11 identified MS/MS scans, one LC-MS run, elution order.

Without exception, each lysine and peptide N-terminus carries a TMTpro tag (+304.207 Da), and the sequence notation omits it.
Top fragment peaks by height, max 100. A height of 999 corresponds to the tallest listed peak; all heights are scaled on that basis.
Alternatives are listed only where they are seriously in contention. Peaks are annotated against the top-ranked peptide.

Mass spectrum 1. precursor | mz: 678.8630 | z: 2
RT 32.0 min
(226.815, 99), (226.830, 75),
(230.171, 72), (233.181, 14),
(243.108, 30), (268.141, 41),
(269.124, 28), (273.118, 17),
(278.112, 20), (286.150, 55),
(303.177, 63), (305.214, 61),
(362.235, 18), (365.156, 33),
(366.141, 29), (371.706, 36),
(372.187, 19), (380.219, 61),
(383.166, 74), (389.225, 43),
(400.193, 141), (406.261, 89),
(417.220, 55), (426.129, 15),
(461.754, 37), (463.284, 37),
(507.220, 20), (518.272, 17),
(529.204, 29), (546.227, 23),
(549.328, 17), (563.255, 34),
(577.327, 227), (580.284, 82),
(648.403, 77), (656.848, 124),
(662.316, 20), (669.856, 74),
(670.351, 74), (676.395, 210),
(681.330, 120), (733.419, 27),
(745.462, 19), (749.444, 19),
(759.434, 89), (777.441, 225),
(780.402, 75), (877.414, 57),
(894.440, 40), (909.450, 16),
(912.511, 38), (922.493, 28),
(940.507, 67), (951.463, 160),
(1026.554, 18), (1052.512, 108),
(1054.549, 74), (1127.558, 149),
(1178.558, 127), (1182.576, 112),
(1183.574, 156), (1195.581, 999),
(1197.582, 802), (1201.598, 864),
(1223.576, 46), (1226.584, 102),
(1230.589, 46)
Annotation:
303.177	y2 +QR
417.220	y3 +N
580.284	y4 +Y
681.330	y5 +T
780.402	y6 +V
894.440	y7 +N
951.463	y8 +G
406.261	b1 +T
463.284	b2 +G
577.327	b3 +N
676.395	b4 +V
777.441	b5 +T
940.507	b6 +Y
1054.549	b7 +N
286.150	y2-NH3
400.193	y3-NH3
563.255	y4-NH3
877.414	y7-NH3
759.434	b5-H2O
922.493	b6-H2O
549.328	a3
648.403	a4
749.444	a5
912.511	a6
1026.554	a7
669.856	p-H2O^2
670.351	p-NH3^2
372.187	int. GNVT
507.220	int. TYNQ
305.214	intact tag
Sequences that fit:
#1 TGNVTYNQR | 0.99

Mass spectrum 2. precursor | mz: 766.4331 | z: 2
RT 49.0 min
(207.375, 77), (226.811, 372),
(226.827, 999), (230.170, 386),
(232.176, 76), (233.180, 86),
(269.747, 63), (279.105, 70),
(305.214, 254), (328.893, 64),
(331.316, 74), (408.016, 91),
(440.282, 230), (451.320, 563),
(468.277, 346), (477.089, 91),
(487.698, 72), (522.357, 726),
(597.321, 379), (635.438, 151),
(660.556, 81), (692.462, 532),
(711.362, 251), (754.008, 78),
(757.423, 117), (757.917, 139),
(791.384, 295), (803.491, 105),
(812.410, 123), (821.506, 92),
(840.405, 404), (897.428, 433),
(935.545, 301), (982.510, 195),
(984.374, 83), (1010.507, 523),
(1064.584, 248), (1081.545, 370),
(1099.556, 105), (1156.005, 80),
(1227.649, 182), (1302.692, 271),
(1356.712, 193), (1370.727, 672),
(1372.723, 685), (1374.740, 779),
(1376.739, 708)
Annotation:
451.320	y1 +K
522.357	y2 +A
635.438	y3 +I
692.462	y4 +G
821.506	y5 +E
935.545	y6 +N
1064.584	y7 +E
468.277	b1 +Y
597.321	b2 +E
711.362	b3 +N
840.405	b4 +E
897.428	b5 +G
1010.507	b6 +I
1081.545	b7 +A
803.491	y5-H2O
440.282	a1
812.410	a4
982.510	a6
757.423	p-H2O^2
757.917	p-NH3^2
305.214	intact tag
Sequences that fit:
#1 YENEGIAK | 0.99

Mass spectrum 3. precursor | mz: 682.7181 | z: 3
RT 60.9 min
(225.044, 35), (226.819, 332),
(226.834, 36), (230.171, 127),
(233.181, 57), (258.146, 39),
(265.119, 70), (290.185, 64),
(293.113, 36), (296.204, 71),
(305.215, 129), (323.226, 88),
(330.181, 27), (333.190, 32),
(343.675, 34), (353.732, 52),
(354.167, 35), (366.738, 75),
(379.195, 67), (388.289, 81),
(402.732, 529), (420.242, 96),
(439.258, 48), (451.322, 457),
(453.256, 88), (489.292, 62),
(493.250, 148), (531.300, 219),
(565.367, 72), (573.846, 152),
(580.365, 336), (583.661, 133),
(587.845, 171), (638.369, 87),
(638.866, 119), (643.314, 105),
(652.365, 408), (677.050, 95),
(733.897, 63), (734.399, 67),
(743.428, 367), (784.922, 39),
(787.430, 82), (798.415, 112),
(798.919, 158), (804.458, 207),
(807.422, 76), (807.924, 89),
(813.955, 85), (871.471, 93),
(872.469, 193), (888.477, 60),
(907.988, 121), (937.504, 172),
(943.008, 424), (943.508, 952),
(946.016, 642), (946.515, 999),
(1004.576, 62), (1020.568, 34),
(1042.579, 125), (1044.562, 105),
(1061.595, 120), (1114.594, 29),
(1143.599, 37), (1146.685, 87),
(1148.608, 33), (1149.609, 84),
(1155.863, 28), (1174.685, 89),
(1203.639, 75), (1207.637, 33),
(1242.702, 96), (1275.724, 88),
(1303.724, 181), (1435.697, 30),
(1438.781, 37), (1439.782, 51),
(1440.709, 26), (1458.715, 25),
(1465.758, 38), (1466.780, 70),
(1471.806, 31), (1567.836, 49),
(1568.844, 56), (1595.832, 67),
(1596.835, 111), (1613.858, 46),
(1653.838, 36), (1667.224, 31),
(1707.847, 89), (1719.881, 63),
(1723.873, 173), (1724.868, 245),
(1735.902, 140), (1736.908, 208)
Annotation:
451.322	y1 +K
580.365	y2 +E
743.428	y3 +Y
872.469	y4 +E
1042.579	y6 +GL
1242.702	y8 +TV
813.955	y11^2 +RLD
420.242	b1 +D
804.458	b4 +RLD
402.732	b4^2
453.256	b5^2 +T
1004.576	b6 +V
1061.595	b7 +G
531.300	b7^2
1174.685	b8 +L
587.845	b8^2
1303.724	b9 +E
652.365	b9^2
1466.780	b10 +Y
733.897	b10^2
1595.832	b11 +E
798.415	b11^2
787.430	b4-NH3
888.477	b5-NH3
1044.562	b7-NH3
1146.685	a8
1275.724	a9
1567.836	a11
677.050	p-NH3^3
258.146	int. TVG
305.215	intact tag
734.399	b10^2 isotope
798.919	b11^2 isotope
1568.844	a11 isotope
1596.835	b11 isotope
Sequences that fit:
#1 DRLDTVGLEYEK | 0.99

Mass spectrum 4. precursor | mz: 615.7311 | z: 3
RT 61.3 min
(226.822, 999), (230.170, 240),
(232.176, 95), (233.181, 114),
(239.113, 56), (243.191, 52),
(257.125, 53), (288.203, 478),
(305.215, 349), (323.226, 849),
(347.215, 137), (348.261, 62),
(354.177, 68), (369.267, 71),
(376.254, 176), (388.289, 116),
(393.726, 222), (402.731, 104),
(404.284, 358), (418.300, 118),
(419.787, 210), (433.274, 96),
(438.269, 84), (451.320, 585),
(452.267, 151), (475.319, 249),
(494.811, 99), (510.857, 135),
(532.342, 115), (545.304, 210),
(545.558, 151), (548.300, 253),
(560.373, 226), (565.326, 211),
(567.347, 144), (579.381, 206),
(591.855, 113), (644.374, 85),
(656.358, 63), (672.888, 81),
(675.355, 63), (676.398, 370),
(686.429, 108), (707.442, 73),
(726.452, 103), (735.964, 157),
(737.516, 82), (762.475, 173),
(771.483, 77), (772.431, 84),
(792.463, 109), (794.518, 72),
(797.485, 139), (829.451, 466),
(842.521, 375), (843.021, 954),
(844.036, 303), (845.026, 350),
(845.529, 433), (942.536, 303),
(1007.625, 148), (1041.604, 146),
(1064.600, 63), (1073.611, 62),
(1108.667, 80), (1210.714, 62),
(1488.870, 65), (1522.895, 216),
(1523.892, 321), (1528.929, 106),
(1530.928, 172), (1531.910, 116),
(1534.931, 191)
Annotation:
451.320	y1 +K
579.381	y2 +Q
726.452	y3 +F
797.485	y4 +A
1007.625	y6 +PL
1108.667	y7 +T
737.516	b1 +K
369.267	b1^2
419.787	b2^2 +T
560.373	b5^2 +PLA
305.215	intact tag
Sequences that fit:
#1 KTPLAFQK | 0.90

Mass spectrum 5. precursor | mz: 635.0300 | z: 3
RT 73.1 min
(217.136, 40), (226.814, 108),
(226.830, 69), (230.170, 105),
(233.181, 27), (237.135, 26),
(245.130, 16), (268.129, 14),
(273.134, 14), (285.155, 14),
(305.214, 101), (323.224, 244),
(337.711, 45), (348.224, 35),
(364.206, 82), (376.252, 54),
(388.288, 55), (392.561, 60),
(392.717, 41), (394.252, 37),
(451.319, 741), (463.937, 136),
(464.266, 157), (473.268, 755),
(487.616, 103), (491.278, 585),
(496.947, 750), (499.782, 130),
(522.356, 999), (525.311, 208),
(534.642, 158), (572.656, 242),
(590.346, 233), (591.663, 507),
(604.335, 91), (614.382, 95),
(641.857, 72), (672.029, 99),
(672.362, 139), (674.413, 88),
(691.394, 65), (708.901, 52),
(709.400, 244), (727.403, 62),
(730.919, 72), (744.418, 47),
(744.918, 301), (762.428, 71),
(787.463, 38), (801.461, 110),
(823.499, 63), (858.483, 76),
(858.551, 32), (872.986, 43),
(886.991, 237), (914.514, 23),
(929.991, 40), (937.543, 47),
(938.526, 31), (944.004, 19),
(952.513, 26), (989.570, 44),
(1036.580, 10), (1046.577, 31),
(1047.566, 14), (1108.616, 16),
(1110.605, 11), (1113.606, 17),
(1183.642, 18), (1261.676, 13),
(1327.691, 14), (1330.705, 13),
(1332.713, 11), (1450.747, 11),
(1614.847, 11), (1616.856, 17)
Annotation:
451.319	y1 +K
614.382	y2 +Y
914.514	y4 +YH
376.252	b1 +A
674.413	b4 +LNA
858.551	b6 +LA
989.570	b7 +M
305.214	intact tag
Sequences that fit:
#1 ALNALAMYHYK | 0.90

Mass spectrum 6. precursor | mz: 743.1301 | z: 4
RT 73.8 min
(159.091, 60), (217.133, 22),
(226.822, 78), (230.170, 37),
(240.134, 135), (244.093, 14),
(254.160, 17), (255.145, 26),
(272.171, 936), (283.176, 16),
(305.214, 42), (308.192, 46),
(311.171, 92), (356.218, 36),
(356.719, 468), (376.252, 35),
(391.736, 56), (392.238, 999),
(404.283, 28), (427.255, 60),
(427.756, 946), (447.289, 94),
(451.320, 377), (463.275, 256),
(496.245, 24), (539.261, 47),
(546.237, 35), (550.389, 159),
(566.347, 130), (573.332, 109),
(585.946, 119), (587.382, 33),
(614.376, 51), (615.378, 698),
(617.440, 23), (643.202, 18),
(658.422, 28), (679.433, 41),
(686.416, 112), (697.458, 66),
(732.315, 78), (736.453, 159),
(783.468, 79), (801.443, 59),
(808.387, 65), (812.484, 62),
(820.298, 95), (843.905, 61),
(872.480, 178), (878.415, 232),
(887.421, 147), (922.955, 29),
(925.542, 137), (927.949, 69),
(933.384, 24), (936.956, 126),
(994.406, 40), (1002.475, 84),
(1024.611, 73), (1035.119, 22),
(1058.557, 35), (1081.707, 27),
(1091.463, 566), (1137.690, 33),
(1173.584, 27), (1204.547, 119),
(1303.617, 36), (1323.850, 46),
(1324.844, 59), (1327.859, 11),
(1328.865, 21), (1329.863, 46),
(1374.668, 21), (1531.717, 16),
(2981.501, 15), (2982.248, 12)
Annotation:
451.320	y1 +K
566.347	y2 +D
679.433	y3 +L
736.453	y4 +G
496.245	b10^3
808.387	b11^2 +E
539.261	b11^3
843.905	b12^2 +A
887.421	b13^2 +S
936.956	b14^2 +V
1002.475	b15^2 +M
878.415	b13-H2O^2
927.949	b14-H2O^2
305.214	intact tag
Sequences that fit:
#1 EAHERPEGFEEASVMMVGLDK | 0.99
Probable second peptide in the scan: AAPAPAAAVIPFDTDEDPR [z=3] - y2 272.171, b2 447.289, b4 615.378, y6 732.315, b6 783.468, b8 925.542, y8 994.406, b9 1024.611, y9 1091.463, b10 1137.690, y10 1204.547, y11 1303.617

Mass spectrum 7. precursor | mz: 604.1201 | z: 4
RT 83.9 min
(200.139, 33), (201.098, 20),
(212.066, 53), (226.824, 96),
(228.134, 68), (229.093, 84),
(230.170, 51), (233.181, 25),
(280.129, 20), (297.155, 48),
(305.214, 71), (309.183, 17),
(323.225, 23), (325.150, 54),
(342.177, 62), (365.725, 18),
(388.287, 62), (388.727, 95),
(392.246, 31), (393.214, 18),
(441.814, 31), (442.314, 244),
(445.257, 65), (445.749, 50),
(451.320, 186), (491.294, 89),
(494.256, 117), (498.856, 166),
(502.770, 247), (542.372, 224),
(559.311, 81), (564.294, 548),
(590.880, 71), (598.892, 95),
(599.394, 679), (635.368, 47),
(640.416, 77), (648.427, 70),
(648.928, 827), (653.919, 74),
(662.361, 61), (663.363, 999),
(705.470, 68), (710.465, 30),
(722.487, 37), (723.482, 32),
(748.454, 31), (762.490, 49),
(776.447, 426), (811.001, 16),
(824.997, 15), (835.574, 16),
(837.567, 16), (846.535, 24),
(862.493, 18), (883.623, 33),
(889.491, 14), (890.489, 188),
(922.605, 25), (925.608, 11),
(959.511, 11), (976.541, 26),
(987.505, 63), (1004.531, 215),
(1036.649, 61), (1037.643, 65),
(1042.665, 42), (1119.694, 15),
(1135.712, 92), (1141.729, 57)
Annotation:
451.320	y1 +K
883.623	y2 +K
442.314	y2^2
498.856	y3^2 +I
542.372	y4^2 +S
599.394	y5^2 +N
648.928	y6^2 +V
705.470	y7^2 +I
762.490	y8^2 +N
392.246	b1 +S
564.294	b3 +GD
663.363	b4 +V
776.447	b5 +L
890.489	b6 +N
1004.531	b7 +N
590.880	y5-NH3^2
640.416	y6-NH3^2
811.001	y9-NH3^2
987.505	b7-NH3
635.368	a4
748.454	a5
862.493	a6
976.541	a7
200.139	int. LN-CO
201.098	int. NN-CO
228.134	int. LN
229.093	int. NN
342.177	int. LNN
305.214	intact tag
Sequences that fit:
#1 SGDVLNNIVNSIKK | 0.99

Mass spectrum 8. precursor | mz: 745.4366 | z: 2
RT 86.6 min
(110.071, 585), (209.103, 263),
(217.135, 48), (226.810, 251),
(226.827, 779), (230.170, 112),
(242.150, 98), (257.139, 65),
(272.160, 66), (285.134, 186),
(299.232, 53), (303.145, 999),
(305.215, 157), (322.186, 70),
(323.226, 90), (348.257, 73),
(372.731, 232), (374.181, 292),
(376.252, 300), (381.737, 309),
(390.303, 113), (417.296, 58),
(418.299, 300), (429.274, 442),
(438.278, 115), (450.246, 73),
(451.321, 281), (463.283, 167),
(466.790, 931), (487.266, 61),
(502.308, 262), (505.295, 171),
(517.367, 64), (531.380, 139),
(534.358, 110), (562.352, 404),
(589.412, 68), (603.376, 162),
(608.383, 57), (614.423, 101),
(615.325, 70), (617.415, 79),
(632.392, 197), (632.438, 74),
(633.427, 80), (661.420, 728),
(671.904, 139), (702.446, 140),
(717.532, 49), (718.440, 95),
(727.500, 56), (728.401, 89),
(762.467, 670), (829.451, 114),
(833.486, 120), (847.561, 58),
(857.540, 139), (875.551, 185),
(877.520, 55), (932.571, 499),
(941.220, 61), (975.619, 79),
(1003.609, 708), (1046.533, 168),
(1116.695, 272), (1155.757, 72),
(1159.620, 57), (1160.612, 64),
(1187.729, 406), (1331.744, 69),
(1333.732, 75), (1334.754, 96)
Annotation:
303.145	y2 +HF
374.181	y3 +A
487.266	y4 +L
615.325	y6 +GA
829.451	y8 +TL
376.252	b1 +A
463.283	b2 +S
562.352	b3 +V
661.420	b4 +V
762.467	b5 +T
875.551	b6 +L
932.571	b7 +G
1003.609	b8 +A
1116.695	b9 +L
1187.729	b10 +A
285.134	y2-H2O
505.295	y10-H2O^2
857.540	b6-H2O
348.257	a1
534.358	a3
633.427	a4
847.561	a6
975.619	a8
209.103	int. AH
242.150	int. LGA
272.160	int. TLG
322.186	int. LAH
110.071	imm. H
305.215	intact tag
Sequences that fit:
#1 ASVVTLGALAHF | 0.99

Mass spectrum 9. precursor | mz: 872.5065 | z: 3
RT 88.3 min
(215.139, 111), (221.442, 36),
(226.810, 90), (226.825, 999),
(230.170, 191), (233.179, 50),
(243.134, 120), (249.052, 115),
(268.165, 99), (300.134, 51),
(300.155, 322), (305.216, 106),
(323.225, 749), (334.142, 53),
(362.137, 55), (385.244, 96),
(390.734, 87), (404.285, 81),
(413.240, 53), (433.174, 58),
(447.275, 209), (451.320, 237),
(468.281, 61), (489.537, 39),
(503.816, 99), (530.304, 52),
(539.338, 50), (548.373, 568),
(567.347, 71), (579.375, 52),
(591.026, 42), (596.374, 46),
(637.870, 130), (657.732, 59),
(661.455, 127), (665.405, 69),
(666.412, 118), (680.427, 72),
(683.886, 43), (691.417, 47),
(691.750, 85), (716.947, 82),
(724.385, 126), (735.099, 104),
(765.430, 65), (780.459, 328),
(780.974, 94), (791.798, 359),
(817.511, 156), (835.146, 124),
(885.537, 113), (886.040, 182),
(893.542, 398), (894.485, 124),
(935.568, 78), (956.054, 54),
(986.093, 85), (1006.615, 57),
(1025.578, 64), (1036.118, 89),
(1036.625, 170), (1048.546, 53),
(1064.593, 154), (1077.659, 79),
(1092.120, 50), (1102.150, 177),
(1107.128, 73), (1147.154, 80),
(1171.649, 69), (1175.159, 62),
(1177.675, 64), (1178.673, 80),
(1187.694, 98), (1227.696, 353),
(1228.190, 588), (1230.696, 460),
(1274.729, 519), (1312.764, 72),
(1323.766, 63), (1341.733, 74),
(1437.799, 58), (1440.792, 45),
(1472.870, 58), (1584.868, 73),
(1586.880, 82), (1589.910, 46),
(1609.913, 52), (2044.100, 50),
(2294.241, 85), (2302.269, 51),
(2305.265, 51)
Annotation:
530.304	y5
724.385	y7 +GH
894.485	y9 +GI
1064.593	y11 +GL
1177.675	y12 +L
1274.729	y13 +P
637.870	y13^2
1437.799	y14 +Y
468.281	b1 +Y
567.347	b2 +V
666.412	b3 +V
780.459	b5 +GG
893.542	b6 +I
1006.615	b7 +L
1077.659	b8 +A
1323.766	b10-H2O
305.216	intact tag
1178.673	y12 isotope
Sequences that fit:
#1 YVVGGILATYPLGLGIGHAVQGR | 0.99

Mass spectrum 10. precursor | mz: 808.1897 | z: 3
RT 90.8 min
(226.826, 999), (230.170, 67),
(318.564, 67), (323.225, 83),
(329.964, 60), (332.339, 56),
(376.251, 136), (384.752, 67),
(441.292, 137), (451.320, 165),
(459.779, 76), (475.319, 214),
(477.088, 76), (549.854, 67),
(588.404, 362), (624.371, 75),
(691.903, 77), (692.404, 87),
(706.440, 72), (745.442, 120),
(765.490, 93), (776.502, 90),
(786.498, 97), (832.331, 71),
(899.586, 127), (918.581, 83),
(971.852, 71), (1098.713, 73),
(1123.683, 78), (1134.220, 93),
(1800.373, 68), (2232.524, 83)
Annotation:
451.320	y1 +K
1098.713	y5
549.854	y5^2
376.251	b1 +A
475.319	b2 +V
588.404	b3 +I
786.498	b5 +PT
899.586	b6 +I
624.371	int. PTIIAQ
Sequences that fit:
#1 AVIPTIIAQIASGKK | 0.99

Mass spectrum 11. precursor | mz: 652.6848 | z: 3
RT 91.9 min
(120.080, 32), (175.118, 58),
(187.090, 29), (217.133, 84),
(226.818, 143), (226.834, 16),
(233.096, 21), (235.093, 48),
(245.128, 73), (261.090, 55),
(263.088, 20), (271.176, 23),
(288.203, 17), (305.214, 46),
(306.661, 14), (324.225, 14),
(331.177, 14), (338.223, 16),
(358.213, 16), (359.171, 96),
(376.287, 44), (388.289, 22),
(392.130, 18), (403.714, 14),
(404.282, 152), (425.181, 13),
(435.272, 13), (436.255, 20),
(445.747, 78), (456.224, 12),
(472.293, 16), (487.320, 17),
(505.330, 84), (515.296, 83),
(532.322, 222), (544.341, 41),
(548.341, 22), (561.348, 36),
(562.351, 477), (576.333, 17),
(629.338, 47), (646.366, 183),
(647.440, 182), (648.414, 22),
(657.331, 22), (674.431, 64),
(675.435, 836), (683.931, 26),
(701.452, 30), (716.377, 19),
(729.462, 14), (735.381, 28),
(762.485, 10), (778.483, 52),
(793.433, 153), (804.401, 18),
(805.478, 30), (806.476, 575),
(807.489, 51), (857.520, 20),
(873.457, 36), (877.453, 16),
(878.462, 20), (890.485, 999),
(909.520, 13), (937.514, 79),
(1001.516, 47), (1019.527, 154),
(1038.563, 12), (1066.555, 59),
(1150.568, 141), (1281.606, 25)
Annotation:
175.118	y1 +R
288.203	y2 +L
435.272	y3 +F
532.322	y4 +P
646.366	y5 +N
793.433	y6 +F
890.485	y7 +P
445.747	y7^2
1019.527	y8 +E
1150.568	y9 +M
1281.606	y10 +M
404.282	b1 +V
505.330	b2 +T
562.351	b3 +G
675.435	b4 +I
806.476	b5 +M
937.514	b6 +M
1066.555	b7 +E
271.176	y2-NH3
515.296	y4-NH3
629.338	y5-NH3
873.457	y7-NH3
1001.516	y8-H2O
487.320	b2-H2O
544.341	b3-H2O
376.287	a1
647.440	a4
778.483	a5
909.520	a6
1038.563	a7
217.133	int. PF-CO
233.096	int. ME-CO
235.093	int. MM-CO
245.128	int. PF
261.090	int. ME
263.088	int. MM
358.213	int. PFL
359.171	int. PFN
392.130	int. MME
456.224	int. PFNP
716.377	int. PFNPFL
120.080	imm. F
305.214	intact tag
Sequences that fit:
#1 VTGIMMEPFNPFLR | 0.99

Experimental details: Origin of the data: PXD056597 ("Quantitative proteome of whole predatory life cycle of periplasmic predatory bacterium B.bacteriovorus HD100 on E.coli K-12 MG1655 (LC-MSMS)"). Species of origin: Bdellovibrio bacteriovorus HD100. Conditions of this sample: strain: HD100 and K-12 MG1655; material: cell pellet; genotype: wild type; medium: Ca/HEPES buffer. enzyme=trypsin. Measurements were performed with Orbitrap Fusion Lumos as the instrument.